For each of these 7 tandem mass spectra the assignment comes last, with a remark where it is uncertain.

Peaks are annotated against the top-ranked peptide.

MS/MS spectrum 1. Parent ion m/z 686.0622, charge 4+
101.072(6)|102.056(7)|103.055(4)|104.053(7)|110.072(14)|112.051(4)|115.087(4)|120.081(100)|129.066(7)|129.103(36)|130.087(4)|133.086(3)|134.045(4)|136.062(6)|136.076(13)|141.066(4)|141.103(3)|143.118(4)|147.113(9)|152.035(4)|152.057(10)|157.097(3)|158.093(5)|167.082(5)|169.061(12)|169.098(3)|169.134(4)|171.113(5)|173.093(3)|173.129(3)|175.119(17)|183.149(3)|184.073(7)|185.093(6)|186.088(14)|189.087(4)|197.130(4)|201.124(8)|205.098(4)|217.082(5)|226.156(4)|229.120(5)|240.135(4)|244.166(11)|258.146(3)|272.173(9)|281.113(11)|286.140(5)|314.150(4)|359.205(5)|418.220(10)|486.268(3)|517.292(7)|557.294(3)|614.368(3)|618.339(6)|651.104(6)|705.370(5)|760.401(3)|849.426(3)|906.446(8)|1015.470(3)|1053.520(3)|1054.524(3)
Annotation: 120.081 (F immonium); 175.119 (y1); 186.088 (b2); 169.061 (b2-NH3); 418.220 (y3); 906.446 (y9); 517.292 (y4); 102.056 (E immonium); 618.339 (y5); 101.072 (Q immonium); 705.370 (y6); 158.093 (a2); 240.135 (int. TVG-H2O); 258.146 (int. TVG); 1054.524 (y10 13C); 1053.520 (y10); 849.426 (y8)
Possible identities:
#1 GQESTARNSSEKPS(ph)FFGGSSTVGWR as its M+2 isotope: very low, 25%
#2 GQES(ph)TARNSSEKPSFFGGSSTVGWR as its M+2 isotope: very low, 20%
#3 GQESTARNSS(ph)EKPSFFGGSSTVGWR as its M+2 isotope: very low, 15%
#4 GQESTARNS(ph)SEKPSFFGGSSTVGWR as its M+2 isotope: very low, 15%
The site of the modification is ambiguous.

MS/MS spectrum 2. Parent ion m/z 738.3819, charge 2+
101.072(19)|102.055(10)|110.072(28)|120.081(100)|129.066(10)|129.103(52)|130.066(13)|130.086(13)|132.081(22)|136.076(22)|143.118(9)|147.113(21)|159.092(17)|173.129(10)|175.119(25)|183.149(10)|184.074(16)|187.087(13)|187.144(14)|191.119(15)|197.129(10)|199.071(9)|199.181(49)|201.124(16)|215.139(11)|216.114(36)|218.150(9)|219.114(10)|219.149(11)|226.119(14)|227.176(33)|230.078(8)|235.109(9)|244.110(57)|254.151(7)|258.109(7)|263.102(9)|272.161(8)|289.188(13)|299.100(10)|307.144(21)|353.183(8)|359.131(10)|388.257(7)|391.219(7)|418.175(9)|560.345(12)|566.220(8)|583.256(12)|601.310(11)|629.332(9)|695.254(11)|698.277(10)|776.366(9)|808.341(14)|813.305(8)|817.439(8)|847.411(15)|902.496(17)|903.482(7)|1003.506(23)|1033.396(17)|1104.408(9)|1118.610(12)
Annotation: 244.110 (b2); 129.103 (y1-H2O); 216.114 (a2); 147.113 (y1); 159.092 (W immonium); 902.496 (y10); 201.124 (y2-NH3); 130.086 (y1-NH3); 289.188 (y3); 560.345 (y6); 102.055 (E immonium); 218.150 (y2); 272.161 (y3-NH3); 388.257 (y4)
Possible identities:
#1 GWESLGDAVTAVAAK as its M+1 isotope: high, 99%
Mods: none
Calculated monoisotopic mass: 1473.7464 Da
Matched intensity: 27%
Bond coverage: 7 of 14
Protein match: Translation repressor/antiviral protein Ski3 (NCU09438, Q7S1X7)

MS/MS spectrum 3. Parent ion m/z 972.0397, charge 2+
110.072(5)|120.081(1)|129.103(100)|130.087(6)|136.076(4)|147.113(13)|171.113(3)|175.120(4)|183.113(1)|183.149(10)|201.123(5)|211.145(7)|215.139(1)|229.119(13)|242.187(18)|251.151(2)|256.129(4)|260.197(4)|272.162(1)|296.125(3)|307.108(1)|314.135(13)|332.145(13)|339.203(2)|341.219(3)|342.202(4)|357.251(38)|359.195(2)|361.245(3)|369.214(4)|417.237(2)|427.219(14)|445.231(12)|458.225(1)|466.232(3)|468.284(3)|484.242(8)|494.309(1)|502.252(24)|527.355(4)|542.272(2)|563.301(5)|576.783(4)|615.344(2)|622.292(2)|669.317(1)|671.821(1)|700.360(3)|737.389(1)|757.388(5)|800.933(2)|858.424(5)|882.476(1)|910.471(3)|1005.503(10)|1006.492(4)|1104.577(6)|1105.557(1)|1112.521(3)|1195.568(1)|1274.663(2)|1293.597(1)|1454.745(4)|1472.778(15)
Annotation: 129.103 (y1-H2O); 242.187 (y2-H2O); 1472.778 (y14); 147.113 (y1); 229.119 (b2); 1005.503 (y9); 1104.577 (y10); 130.087 (y1-NH3); 757.388 (y7); 201.123 (a2); 110.072 (H immonium); 563.301 (y5); 858.424 (y8); 369.214 (int. PTGL); 260.197 (y2); 1454.745 (y14-H2O); 256.129 (int. PTG); 342.202 (b3); 361.245 (y3); 700.360 (y6); 468.284 (int. PTGLV); 1274.663 (y12); 800.933 (y15²⁺); 120.081 (F immonium); 272.162 (int. TGL)
Possible identities:
#1 LDLKPTGLVFTGHSDTLK as its M+1 isotope: high, 99%
Mods: none
Calculated monoisotopic mass: 1941.0571 Da
Matched intensity: 54%
Bond coverage: 13 of 17
Protein match: Heat shock protein 90-associated (hsp90a, F5HII2)

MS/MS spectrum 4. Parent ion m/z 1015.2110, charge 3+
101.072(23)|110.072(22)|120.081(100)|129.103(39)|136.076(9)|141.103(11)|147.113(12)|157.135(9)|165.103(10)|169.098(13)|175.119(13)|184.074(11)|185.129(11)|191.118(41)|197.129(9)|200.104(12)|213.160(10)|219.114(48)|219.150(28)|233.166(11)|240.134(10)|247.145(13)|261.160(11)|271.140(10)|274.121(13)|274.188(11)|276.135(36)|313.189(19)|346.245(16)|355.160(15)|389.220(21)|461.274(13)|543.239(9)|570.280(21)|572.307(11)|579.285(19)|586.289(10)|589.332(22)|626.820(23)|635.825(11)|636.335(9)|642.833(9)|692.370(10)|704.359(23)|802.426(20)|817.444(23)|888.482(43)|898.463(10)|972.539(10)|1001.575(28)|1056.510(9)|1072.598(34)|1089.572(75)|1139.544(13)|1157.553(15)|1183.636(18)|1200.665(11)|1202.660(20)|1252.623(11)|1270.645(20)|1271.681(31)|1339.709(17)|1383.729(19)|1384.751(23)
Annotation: 120.081 (F immonium); 888.482 (y8); 129.103 (y1-H2O); 276.135 (int. FQ); 1072.598 (y10); 219.150 (a2); 1001.575 (y9); 704.359 (y6); 817.444 (y7); 101.072 (Q immonium); 626.820 (b12-H2O²⁺); 110.072 (H immonium); 589.332 (y5); 570.280 (b11-H2O²⁺); 389.220 (int. LFQ); 1270.645 (b12); 1383.729 (b13); 579.285 (b11²⁺); 313.189 (int. QLA); 1183.636 (y11-NH3); 346.245 (y3); 1157.553 (b11); 461.274 (y4); 247.145 (b2); 1139.544 (b11-H2O); 147.113 (y1); 200.104 (int. AQ); 572.307 (y5-NH3); 185.129 (int. LA); 233.166 (int. LF-CO); 261.160 (int. LF); 1200.665 (y11); 1252.623 (b12-H2O); 635.825 (b12²⁺); 271.140 (int. AQA); 692.370 (b13²⁺); 157.135 (int. LA-CO); 1056.510 (b10)
Possible identities:
#1 VFGEQTVHSATLLFQLAQALALDQDAKK as its M+1 isotope: fairly high, 90%
#2 VFGEQTVHSATLLFQ(deam)LAQALALDQDAKK: very low, 5%
The extra dalton could be deamidation or an isotope peak.
Mods: none
Calculated monoisotopic mass: 3041.6186 Da
Matched intensity: 63%
Bond coverage: 15 of 27
Protein match: Clustered mitochondria protein homolog (clu1, Q7RY84)

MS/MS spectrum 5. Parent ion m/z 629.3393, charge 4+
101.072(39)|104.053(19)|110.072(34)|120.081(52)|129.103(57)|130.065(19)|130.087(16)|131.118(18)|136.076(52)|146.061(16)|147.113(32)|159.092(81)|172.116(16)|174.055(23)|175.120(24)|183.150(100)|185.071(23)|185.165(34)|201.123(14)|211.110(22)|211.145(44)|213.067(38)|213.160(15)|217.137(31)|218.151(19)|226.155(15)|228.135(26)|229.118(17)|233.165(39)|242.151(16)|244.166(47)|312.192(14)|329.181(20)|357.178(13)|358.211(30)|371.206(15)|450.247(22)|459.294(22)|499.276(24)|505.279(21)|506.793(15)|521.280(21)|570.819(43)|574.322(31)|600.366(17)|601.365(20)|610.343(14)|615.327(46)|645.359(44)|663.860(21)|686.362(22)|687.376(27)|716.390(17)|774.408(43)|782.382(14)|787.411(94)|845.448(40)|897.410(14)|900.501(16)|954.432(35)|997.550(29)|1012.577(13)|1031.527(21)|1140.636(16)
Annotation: 159.092 (W immonium); 129.103 (y1-H2O); 645.359 (y6); 570.819 (b10²⁺); 101.072 (Q immonium); 185.165 (a2); 110.072 (H immonium); 147.113 (y1); 574.322 (y5); 450.247 (b8²⁺); 459.294 (y4); 663.860 (b11²⁺); 521.280 (b5); 329.181 (y3-NH3); 218.151 (y2); 716.390 (y7); 1140.636 (b10); 130.087 (y1-NH3); 213.160 (b2); 506.793 (b9²⁺); 201.123 (y2-NH3); 1012.577 (b9); 357.178 (int. IDQ)
Possible identities:
#1 VLNGHLHQLQWIDQNAADLQAK as its M+2 isotope: fairly high, 85%
Mods: none
Calculated monoisotopic mass: 2511.2983 Da
Matched intensity: 34%
Bond coverage: 12 of 21
Protein match: Nucleoporin NSP1 (NCU02808, Q7SEK6)

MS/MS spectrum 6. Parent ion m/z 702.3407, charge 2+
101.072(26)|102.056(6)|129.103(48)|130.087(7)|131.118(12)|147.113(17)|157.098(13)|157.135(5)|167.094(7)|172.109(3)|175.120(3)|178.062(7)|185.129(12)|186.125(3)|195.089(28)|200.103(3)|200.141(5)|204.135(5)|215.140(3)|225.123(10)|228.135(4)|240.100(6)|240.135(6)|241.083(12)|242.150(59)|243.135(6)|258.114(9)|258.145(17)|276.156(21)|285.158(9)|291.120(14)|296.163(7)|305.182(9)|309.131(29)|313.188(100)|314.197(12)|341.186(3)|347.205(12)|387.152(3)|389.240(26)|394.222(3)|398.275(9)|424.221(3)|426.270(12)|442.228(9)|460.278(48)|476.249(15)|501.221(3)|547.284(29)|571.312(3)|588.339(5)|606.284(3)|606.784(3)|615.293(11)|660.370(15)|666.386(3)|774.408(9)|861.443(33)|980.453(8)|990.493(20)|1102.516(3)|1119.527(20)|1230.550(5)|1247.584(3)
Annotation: 129.103 (a2); 861.443 (y8); 547.284 (y5); 101.072 (Q immonium); 1119.527 (y10); 990.493 (y9); 476.249 (y4); 660.370 (y6); 157.098 (b2); 347.205 (y3); 615.293 (y11-H2O²⁺); 285.158 (b3); 774.408 (y7); 102.056 (E immonium); 1230.550 (y11-NH3); 387.152 (int. QEE); 172.109 (y1-NH3); 1247.584 (y11); 1102.516 (y10-NH3)
Possible identities:
#1 GVQEESNLAETGR(me): low, 50%
#2 GVQEESNLAE(me)TGR: very low, 30%
The site of the modification is ambiguous.
Protein match: ATP synthase subunit alpha, mitochondrial (atp-1, P37211)

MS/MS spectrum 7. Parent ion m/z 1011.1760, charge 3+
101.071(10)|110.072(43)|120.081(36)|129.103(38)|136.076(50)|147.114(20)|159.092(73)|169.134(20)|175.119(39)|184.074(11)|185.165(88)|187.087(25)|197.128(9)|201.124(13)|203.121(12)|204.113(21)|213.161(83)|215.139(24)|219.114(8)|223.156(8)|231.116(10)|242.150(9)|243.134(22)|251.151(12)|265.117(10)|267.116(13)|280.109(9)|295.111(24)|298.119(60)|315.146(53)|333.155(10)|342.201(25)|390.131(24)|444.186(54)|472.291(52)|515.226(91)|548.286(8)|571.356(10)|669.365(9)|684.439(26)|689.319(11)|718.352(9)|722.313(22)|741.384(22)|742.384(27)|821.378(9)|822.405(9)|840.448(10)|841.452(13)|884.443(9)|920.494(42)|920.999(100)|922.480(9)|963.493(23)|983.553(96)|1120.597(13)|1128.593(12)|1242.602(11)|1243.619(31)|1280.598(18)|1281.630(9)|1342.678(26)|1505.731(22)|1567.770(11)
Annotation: 983.553 (y9); 185.165 (a2); 213.161 (b2); 472.291 (y4); 136.076 (Y immonium); 110.072 (H immonium); 175.119 (y1); 684.439 (y6); 342.201 (b3); 963.493 (y18²⁺); 1120.597 (y10); 1567.770 (y14); 571.356 (y5); 884.443 (y16²⁺)
Possible identities:
#1 VLEYDASDLVGTSLSSIC(cam)HPSDIVPVTR as its M+1 isotope: fairly high, 90%
Mods: carbamidomethylation on C18
Calculated monoisotopic mass: 3029.5016 Da
Matched intensity: 33%
Bond coverage: 11 of 27
Protein match: White collar 1 protein (wc-1, Q01371)

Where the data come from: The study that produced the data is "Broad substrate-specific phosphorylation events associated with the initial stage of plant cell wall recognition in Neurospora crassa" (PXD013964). Derived from Neurospora crassa. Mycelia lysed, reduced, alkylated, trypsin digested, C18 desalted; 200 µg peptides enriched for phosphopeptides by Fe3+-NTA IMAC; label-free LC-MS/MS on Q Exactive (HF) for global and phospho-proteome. The digest was prepared with trypsin.